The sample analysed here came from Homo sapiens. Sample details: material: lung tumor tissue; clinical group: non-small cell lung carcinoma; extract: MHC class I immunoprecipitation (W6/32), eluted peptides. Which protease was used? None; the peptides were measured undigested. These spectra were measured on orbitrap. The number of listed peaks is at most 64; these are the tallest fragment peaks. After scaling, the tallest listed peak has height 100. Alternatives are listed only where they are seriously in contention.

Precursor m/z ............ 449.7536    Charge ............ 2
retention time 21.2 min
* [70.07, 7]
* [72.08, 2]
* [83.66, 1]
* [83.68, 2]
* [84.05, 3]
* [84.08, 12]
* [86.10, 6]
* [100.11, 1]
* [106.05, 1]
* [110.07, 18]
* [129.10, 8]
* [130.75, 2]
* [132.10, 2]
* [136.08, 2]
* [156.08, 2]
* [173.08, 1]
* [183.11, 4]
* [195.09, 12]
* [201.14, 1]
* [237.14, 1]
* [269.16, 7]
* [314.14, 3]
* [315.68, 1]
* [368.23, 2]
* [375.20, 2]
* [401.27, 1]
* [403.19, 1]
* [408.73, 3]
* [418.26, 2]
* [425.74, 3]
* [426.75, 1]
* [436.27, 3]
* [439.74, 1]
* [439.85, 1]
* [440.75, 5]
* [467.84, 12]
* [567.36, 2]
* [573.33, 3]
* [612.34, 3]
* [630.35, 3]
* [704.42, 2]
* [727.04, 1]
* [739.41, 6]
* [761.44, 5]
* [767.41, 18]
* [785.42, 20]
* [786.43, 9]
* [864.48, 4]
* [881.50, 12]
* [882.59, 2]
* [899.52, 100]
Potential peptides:
#1 HGHAKVHL | 99%
Theoretical neutral mass: 897.4933 Da
Error: -0.7 ppm
Intensity explained: 35%
Observed mass: 897.493 Da
Residues the ladder does not order: none
Matched peaks: 72.08 (immonium V), 84.08 (immonium K-NH3), 86.10 (immonium L/I), 110.07 (immonium H), 132.10 (y1), 195.09 (b2), 269.16 (y2), 314.14 (b3-H2O), 315.68 (b6 2+), 368.23 (y3), 375.20 (b7-H2O 2+), 403.19 (b4), 436.27 (internal HAKV), 440.75 (prec-H2O 2+), 567.36 (y5), 612.34 (b6-H2O), 630.35 (b6), 704.42 (y6), 739.41 (a7), 761.44 (y7), 767.41 (b7)